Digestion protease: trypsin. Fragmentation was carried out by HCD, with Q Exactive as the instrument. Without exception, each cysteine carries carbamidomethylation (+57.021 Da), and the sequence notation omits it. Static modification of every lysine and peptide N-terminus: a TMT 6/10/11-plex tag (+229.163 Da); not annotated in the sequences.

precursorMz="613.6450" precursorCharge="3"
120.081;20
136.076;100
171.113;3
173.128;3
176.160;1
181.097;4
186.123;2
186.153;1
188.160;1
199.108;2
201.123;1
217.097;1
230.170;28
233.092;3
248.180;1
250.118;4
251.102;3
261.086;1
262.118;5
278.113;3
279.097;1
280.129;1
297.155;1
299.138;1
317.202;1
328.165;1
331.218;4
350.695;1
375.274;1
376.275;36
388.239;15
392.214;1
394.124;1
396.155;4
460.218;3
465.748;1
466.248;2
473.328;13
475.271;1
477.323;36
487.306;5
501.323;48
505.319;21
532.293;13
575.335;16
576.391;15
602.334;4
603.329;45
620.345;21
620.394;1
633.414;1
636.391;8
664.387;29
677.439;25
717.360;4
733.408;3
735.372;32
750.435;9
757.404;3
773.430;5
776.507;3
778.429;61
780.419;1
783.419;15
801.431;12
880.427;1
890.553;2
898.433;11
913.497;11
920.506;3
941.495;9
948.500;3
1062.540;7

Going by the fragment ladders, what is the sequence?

Taking the precursor at m/z 613.6450 with its charge of 3+, we get a neutral mass of 1837.913 Da.

y ladder from the C-terminus, baseline water + proton = 19.018:
y1 376.275: +357.257 = K(+229.16)
y2 505.319: +129.044 = E
y3 620.345: +115.026 = D
y4 735.372: +115.027 = D
y5 898.433: +163.061 = Y
Last y ion to whole peptide (MH+): 940.49 = residues left unassigned

The b series goes from the N-terminus, and its starting value is a proton (1.007):
b1 331.218: +330.211 = T with the terminal +229.16
b2 388.239: +57.021 = G
b3 501.323: +113.084 = L/I
b4 664.387: +163.064 = Y
b5 778.429: +114.042 = N
b6 941.495: +163.066 = Y

TGLYNYYDDEK, calculated mass 1837.914 Da, is the peptide that was matched. Caveat: nothing in these steps tells L from I.

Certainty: 99%
Interpreted peaks:
- imm(Y), 136.076
- internal GL, 171.113
- intact tag, 230.170
- internal YN-CO, 250.118
- internal YD-CO, 251.102
- internal YN, 278.113
- internal YD, 279.097
- b1, 331.218
- y1, 376.275
- b2, 388.239
- internal YDD, 394.124
- a3, 473.328
- y2-H2O, 487.306
- b3, 501.323
- y2, 505.319
- y3-H2O, 602.334
- y3, 620.345
- a4, 636.391
- b4, 664.387
- y4-H2O, 717.360
- y4, 735.372
- a5, 750.435
- b5, 778.429
- y5-H2O, 880.427
- y5, 898.433
- a6, 913.497
- b6, 941.495
Probable second peptide in the scan: STGGAPTFNVTVTK (3+), giving b3 475.271, y2 477.323, b4 532.293, y3 576.391, b5 603.329, y4 677.439, y5 776.507, b7 801.431, y6 890.553, b8 948.500, b9 1062.540